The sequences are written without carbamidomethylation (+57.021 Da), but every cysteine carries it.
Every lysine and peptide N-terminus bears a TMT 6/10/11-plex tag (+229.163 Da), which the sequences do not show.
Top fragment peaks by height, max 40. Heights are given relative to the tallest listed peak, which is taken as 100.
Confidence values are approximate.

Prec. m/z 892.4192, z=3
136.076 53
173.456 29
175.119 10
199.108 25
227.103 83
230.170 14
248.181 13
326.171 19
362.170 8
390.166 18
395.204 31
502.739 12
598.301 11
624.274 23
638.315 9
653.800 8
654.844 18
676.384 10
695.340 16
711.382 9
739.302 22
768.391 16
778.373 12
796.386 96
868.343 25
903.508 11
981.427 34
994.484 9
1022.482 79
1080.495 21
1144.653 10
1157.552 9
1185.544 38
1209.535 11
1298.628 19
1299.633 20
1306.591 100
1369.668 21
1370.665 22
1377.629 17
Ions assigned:
- 136.076: imm(Y)
- 175.119: y1
- 199.108: internal TP
- 227.103: internal PE
- 230.170: cleaved tag
- 326.171: internal PEV
- 390.166: internal PEY
- 395.204: y3
- 624.274: y5
- 638.315: b3
- 653.800: y11++
- 695.340: b4
- 739.302: y6
- 768.391: a5
- 778.373: b5-H2O
- 796.386: b5
- 868.343: y7
- 981.427: y8
- 994.484: a7
- 1022.482: b7
- 1080.495: y9
- 1157.552: a8
- 1185.544: b8
- 1209.535: y10
- 1298.628: b9
- 1299.633: b9 isotope
- 1306.591: y11
- 1369.668: b10
- 1370.665: b10 isotope
- 1377.629: y12
Sequence: TFCGTPEYLAPEVLEDNDYGR (99%)
Modified residues: only the fixed ones; Explained intensity: 87%; Order not fixed by the main ion series: T1-C3, P6-E7, N17-D18, Y19-G20

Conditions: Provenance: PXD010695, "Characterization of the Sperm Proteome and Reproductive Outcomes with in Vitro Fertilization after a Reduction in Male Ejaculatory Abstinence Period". Organism: Homo sapiens. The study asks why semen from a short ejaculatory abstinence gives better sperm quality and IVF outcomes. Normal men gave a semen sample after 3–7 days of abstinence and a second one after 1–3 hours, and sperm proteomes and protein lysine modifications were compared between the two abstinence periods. The protein sample was treated with trypsin for digestion. These are HCD spectra acquired on Orbitrap Fusion.